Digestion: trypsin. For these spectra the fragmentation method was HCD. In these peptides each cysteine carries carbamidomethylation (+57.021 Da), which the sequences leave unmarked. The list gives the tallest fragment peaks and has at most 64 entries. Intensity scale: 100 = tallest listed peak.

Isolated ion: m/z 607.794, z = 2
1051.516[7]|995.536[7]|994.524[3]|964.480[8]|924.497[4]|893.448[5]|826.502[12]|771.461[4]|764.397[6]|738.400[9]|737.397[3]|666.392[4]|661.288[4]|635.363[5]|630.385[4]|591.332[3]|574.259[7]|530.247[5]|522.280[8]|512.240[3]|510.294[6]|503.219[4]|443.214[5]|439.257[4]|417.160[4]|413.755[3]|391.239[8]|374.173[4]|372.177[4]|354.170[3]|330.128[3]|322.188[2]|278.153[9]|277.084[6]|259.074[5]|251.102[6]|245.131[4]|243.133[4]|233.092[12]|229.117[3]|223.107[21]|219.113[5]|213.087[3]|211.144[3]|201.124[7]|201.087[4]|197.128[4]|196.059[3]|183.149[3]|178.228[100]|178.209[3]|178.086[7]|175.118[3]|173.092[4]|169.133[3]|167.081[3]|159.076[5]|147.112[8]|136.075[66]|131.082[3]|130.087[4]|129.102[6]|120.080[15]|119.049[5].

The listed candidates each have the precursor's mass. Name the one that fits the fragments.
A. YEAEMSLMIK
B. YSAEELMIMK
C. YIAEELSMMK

Choose B, YSAEELMIMK.

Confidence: firm
Assigned peaks: [(129.102, "y1-H2O"), (130.087, "y1-NH3"), (136.075, "imm. Y"), (147.112, "y1"), (223.107, "a2"), (233.092, "b2-H2O"), (251.102, "b2"), (278.153, "y2"), (330.128, "int AEE"), (372.177, "int EEL"), (374.173, "int ELM"), (391.239, "y3"), (417.160, "int SAEE"), (443.214, "int AEEL"), (503.219, "int EELM"), (522.280, "y4"), (635.363, "y5"), (764.397, "y6"), (893.448, "y7"), (964.480, "y8"), (1051.516, "y9")]